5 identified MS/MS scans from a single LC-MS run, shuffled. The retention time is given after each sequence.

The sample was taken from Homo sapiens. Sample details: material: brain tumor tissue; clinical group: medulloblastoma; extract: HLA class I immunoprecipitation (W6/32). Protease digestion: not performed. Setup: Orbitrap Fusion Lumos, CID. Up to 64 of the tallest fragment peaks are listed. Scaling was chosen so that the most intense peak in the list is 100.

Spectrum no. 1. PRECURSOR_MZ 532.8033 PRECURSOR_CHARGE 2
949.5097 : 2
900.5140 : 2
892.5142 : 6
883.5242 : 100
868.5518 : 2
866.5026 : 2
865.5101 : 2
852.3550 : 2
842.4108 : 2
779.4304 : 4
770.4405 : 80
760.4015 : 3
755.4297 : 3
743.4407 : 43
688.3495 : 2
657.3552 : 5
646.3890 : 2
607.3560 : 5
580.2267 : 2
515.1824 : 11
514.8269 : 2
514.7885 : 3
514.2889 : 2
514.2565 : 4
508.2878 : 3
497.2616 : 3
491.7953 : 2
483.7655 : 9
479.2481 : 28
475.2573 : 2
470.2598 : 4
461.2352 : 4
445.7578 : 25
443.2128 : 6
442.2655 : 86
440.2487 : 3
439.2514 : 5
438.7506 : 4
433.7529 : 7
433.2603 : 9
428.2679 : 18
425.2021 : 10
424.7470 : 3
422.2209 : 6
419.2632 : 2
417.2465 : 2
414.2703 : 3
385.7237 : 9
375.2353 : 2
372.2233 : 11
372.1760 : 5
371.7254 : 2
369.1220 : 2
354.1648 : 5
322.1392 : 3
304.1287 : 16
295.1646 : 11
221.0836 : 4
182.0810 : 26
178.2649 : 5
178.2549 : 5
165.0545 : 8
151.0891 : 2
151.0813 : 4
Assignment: ATLKDQLIY
Confidence in the match: 99%
Ion assignments:
949.5097 : 2 (?)
900.5140 : 2 (?)
892.5142 : 6 (y7)
883.5242 : 100 (b8)
868.5518 : 2 (?)
866.5026 : 2 (b8-NH3)
865.5101 : 2 (b8-H2O)
852.3550 : 2 (?)
842.4108 : 2 (?)
779.4304 : 4 (y6)
770.4405 : 80 (b7)
760.4015 : 3 (?)
755.4297 : 3 (?)
743.4407 : 43 (?)
688.3495 : 2 (?)
657.3552 : 5 (b6)
646.3890 : 2 (?)
607.3560 : 5 (?)
580.2267 : 2 (?)
515.1824 : 11 (?)
514.8269 : 2 (?)
514.7885 : 3 (?)
514.2889 : 2 (?)
514.2565 : 4 (?)
508.2878 : 3 (?)
497.2616 : 3 (?)
491.7953 : 2 (?)
483.7655 : 9 (?)
479.2481 : 28 (?)
475.2573 : 2 (?)
470.2598 : 4 (int(DQLI))
461.2352 : 4 (?)
445.7578 : 25 (?)
443.2128 : 6 (?)
442.2655 : 86 (b8 2+)
440.2487 : 3 (?)
439.2514 : 5 (?)
438.7506 : 4 (?)
433.7529 : 7 (b8-NH3 2+)
433.2603 : 9 (b8-H2O 2+)
428.2679 : 18 (?)
425.2021 : 10 (?)
424.7470 : 3 (?)
422.2209 : 6 (?)
419.2632 : 2 (?)
417.2465 : 2 (?)
414.2703 : 3 (b4)
385.7237 : 9 (b7 2+)
375.2353 : 2 (?)
372.2233 : 11 (?)
372.1760 : 5 (?)
371.7254 : 2 (?)
369.1220 : 2 (?)
354.1648 : 5 (?)
322.1392 : 3 (?)
304.1287 : 16 (?)
295.1646 : 11 (y2)
221.0836 : 4 (?)
182.0810 : 26 (y1)
178.2649 : 5 (?)
178.2549 : 5 (?)
165.0545 : 8 (?)
151.0891 : 2 (?)
151.0813 : 4 (?)
tR = 50.4 min

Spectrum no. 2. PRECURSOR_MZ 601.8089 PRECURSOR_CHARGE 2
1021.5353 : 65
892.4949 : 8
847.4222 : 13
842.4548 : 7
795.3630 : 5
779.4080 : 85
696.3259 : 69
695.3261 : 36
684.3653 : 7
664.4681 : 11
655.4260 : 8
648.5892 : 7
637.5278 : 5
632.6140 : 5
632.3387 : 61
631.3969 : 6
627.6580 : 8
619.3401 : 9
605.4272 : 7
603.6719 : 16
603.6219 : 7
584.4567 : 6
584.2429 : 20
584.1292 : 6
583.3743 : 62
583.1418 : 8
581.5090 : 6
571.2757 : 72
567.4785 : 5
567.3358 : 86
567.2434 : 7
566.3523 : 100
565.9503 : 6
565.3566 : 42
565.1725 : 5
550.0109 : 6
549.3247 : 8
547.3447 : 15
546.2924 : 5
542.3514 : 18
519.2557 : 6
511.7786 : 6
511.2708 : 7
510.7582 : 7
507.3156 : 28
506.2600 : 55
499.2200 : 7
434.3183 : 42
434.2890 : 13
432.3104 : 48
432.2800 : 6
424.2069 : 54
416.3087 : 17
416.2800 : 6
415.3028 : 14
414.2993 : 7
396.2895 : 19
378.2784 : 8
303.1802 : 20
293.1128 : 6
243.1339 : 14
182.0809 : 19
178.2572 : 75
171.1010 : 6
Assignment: NIQYLFLEY
Confidence in the match: 99%
Ion assignments:
1021.5353 : 65 (b8)
892.4949 : 8 (b7)
847.4222 : 13 (y6)
842.4548 : 7 (?)
795.3630 : 5 (?)
779.4080 : 85 (b6)
696.3259 : 69 (?)
695.3261 : 36 (?)
684.3653 : 7 (y5)
664.4681 : 11 (?)
655.4260 : 8 (?)
648.5892 : 7 (?)
637.5278 : 5 (?)
632.6140 : 5 (?)
632.3387 : 61 (b5)
631.3969 : 6 (?)
627.6580 : 8 (?)
619.3401 : 9 (?)
605.4272 : 7 (?)
603.6719 : 16 (?)
603.6219 : 7 (?)
584.4567 : 6 (?)
584.2429 : 20 (?)
584.1292 : 6 (?)
583.3743 : 62 (?)
583.1418 : 8 (?)
581.5090 : 6 (?)
571.2757 : 72 (y4)
567.4785 : 5 (?)
567.3358 : 86 (?)
567.2434 : 7 (?)
566.3523 : 100 (?)
565.9503 : 6 (?)
565.3566 : 42 (?)
565.1725 : 5 (?)
550.0109 : 6 (?)
549.3247 : 8 (?)
547.3447 : 15 (?)
546.2924 : 5 (?)
542.3514 : 18 (?)
519.2557 : 6 (b4)
511.7786 : 6 (?)
511.2708 : 7 (?)
510.7582 : 7 (?)
507.3156 : 28 (?)
506.2600 : 55 (?)
499.2200 : 7 (?)
434.3183 : 42 (?)
434.2890 : 13 (?)
432.3104 : 48 (?)
432.2800 : 6 (?)
424.2069 : 54 (y3)
416.3087 : 17 (?)
416.2800 : 6 (?)
415.3028 : 14 (?)
414.2993 : 7 (?)
396.2895 : 19 (?)
378.2784 : 8 (?)
303.1802 : 20 (?)
293.1128 : 6 (y2-H2O)
243.1339 : 14 (?)
182.0809 : 19 (y1)
178.2572 : 75 (?)
171.1010 : 6 (?)
tR = 89.7 min

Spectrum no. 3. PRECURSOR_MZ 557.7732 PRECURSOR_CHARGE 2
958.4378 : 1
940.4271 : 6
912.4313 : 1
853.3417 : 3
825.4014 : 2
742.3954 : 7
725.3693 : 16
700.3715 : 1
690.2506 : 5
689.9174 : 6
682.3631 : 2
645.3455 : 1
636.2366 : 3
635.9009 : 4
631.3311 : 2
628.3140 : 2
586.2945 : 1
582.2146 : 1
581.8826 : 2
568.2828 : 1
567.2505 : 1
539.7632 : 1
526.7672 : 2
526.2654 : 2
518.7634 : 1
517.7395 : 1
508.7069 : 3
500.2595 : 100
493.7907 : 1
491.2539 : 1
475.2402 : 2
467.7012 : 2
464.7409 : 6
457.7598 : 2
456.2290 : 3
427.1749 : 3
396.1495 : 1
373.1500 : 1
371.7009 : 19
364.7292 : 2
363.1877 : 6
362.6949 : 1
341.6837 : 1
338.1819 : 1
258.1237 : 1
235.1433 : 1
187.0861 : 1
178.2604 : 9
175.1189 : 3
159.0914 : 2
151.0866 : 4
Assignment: DAWPGQRER
Confidence in the match: 99%
Ion assignments:
958.4378 : 1 (?)
940.4271 : 6 (b8)
912.4313 : 1 (a8)
853.3417 : 3 (?)
825.4014 : 2 (?)
742.3954 : 7 (y6)
725.3693 : 16 (y6-NH3)
700.3715 : 1 (?)
690.2506 : 5 (?)
689.9174 : 6 (?)
682.3631 : 2 (?)
645.3455 : 1 (y5)
636.2366 : 3 (?)
635.9009 : 4 (?)
631.3311 : 2 (?)
628.3140 : 2 (y5-NH3)
586.2945 : 1 (?)
582.2146 : 1 (?)
581.8826 : 2 (?)
568.2828 : 1 (int(PGQRE))
567.2505 : 1 (?)
539.7632 : 1 (?)
526.7672 : 2 (?)
526.2654 : 2 (?)
518.7634 : 1 (?)
517.7395 : 1 (?)
508.7069 : 3 (?)
500.2595 : 100 (y8 2+)
493.7907 : 1 (?)
491.2539 : 1 (y8-H2O 2+)
475.2402 : 2 (?)
467.7012 : 2 (?)
464.7409 : 6 (y7 2+)
457.7598 : 2 (?)
456.2290 : 3 (y7-NH3 2+)
427.1749 : 3 (?)
396.1495 : 1 (?)
373.1500 : 1 (b3)
371.7009 : 19 (y6 2+)
364.7292 : 2 (?)
363.1877 : 6 (y6-NH3 2+)
362.6949 : 1 (y6-H2O 2+)
341.6837 : 1 (?)
338.1819 : 1 (?)
258.1237 : 1 (int(AW))
235.1433 : 1 (?)
187.0861 : 1 (?)
178.2604 : 9 (?)
175.1189 : 3 (y1)
159.0914 : 2 (W immonium)
151.0866 : 4 (?)
tR = 25.5 min

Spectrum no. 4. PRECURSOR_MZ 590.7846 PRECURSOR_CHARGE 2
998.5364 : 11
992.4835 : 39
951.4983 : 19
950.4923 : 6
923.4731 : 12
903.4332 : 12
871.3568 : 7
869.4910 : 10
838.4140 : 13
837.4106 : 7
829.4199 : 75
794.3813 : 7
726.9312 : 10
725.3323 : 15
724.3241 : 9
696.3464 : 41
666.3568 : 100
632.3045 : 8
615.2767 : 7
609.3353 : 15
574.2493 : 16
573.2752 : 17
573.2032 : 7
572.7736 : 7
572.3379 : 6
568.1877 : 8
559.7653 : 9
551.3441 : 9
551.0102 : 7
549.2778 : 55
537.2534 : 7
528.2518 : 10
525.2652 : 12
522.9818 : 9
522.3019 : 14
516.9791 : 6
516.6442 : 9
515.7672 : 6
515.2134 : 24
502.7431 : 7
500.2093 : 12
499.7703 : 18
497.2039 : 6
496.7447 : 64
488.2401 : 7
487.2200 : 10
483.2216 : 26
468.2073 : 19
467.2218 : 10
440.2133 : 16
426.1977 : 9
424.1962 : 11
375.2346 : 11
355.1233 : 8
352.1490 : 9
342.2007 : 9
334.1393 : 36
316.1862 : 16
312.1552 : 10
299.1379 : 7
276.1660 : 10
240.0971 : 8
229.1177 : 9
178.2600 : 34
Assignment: STYYGSFVTR
Confidence in the match: 99%
Ion assignments:
998.5364 : 11 (?)
992.4835 : 39 (y8)
951.4983 : 19 (?)
950.4923 : 6 (?)
923.4731 : 12 (?)
903.4332 : 12 (?)
871.3568 : 7 (?)
869.4910 : 10 (?)
838.4140 : 13 (?)
837.4106 : 7 (?)
829.4199 : 75 (y7)
794.3813 : 7 (?)
726.9312 : 10 (?)
725.3323 : 15 (?)
724.3241 : 9 (?)
696.3464 : 41 (?)
666.3568 : 100 (y6)
632.3045 : 8 (?)
615.2767 : 7 (?)
609.3353 : 15 (y5)
574.2493 : 16 (?)
573.2752 : 17 (?)
573.2032 : 7 (?)
572.7736 : 7 (?)
572.3379 : 6 (?)
568.1877 : 8 (?)
559.7653 : 9 (?)
551.3441 : 9 (?)
551.0102 : 7 (?)
549.2778 : 55 (?)
537.2534 : 7 (?)
528.2518 : 10 (?)
525.2652 : 12 (?)
522.9818 : 9 (?)
522.3019 : 14 (y4)
516.9791 : 6 (?)
516.6442 : 9 (?)
515.7672 : 6 (?)
515.2134 : 24 (b4)
502.7431 : 7 (?)
500.2093 : 12 (?)
499.7703 : 18 (?)
497.2039 : 6 (b4-H2O)
496.7447 : 64 (y8 2+)
488.2401 : 7 (?)
487.2200 : 10 (a4)
483.2216 : 26 (?)
468.2073 : 19 (?)
467.2218 : 10 (?)
440.2133 : 16 (?)
426.1977 : 9 (?)
424.1962 : 11 (?)
375.2346 : 11 (y3)
355.1233 : 8 (?)
352.1490 : 9 (b3)
342.2007 : 9 (?)
334.1393 : 36 (b3-H2O)
316.1862 : 16 (?)
312.1552 : 10 (?)
299.1379 : 7 (?)
276.1660 : 10 (y2)
240.0971 : 8 (?)
229.1177 : 9 (?)
178.2600 : 34 (?)
tR = 46.9 min

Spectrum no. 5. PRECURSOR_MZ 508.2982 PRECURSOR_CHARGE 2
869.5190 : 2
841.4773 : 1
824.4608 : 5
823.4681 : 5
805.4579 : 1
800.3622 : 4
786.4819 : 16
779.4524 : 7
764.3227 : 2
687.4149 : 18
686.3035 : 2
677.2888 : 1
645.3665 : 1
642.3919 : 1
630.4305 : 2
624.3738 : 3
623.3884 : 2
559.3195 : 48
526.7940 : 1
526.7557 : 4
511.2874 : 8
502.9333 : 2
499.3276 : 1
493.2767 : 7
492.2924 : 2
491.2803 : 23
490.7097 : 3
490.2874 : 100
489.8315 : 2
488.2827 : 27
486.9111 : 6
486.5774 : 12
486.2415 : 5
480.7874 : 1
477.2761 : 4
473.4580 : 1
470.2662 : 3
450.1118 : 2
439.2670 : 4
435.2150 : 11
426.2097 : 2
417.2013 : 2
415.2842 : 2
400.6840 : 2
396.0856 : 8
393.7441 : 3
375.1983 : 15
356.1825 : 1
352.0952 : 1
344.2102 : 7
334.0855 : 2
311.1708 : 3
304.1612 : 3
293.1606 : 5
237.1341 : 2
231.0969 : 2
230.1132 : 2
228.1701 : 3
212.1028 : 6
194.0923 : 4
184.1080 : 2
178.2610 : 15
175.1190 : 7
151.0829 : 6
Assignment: QTVKALAER
Confidence in the match: 99%
Ion assignments:
869.5190 : 2 (y8-H2O)
841.4773 : 1 (b8)
824.4608 : 5 (?)
823.4681 : 5 (b8-H2O)
805.4579 : 1 (?)
800.3622 : 4 (?)
786.4819 : 16 (y7)
779.4524 : 7 (?)
764.3227 : 2 (?)
687.4149 : 18 (y6)
686.3035 : 2 (?)
677.2888 : 1 (?)
645.3665 : 1 (?)
642.3919 : 1 (?)
630.4305 : 2 (?)
624.3738 : 3 (b6-NH3)
623.3884 : 2 (b6-H2O)
559.3195 : 48 (y5)
526.7940 : 1 (?)
526.7557 : 4 (?)
511.2874 : 8 (b5-NH3)
502.9333 : 2 (?)
499.3276 : 1 (?)
493.2767 : 7 (?)
492.2924 : 2 (?)
491.2803 : 23 (?)
490.7097 : 3 (?)
490.2874 : 100 (?)
489.8315 : 2 (?)
488.2827 : 27 (y4)
486.9111 : 6 (?)
486.5774 : 12 (?)
486.2415 : 5 (?)
480.7874 : 1 (?)
477.2761 : 4 (?)
473.4580 : 1 (?)
470.2662 : 3 (?)
450.1118 : 2 (?)
439.2670 : 4 (b4-H2O)
435.2150 : 11 (?)
426.2097 : 2 (?)
417.2013 : 2 (?)
415.2842 : 2 (?)
400.6840 : 2 (?)
396.0856 : 8 (?)
393.7441 : 3 (y7 2+)
375.1983 : 15 (y3)
356.1825 : 1 (?)
352.0952 : 1 (?)
344.2102 : 7 (y6 2+)
334.0855 : 2 (?)
311.1708 : 3 (b3-H2O)
304.1612 : 3 (y2)
293.1606 : 5 (?)
237.1341 : 2 (?)
231.0969 : 2 (?)
230.1132 : 2 (b2)
228.1701 : 3 (int(VK))
212.1028 : 6 (b2-H2O)
194.0923 : 4 (?)
184.1080 : 2 (?)
178.2610 : 15 (?)
175.1190 : 7 (y1)
151.0829 : 6 (?)
tR = 20.7 min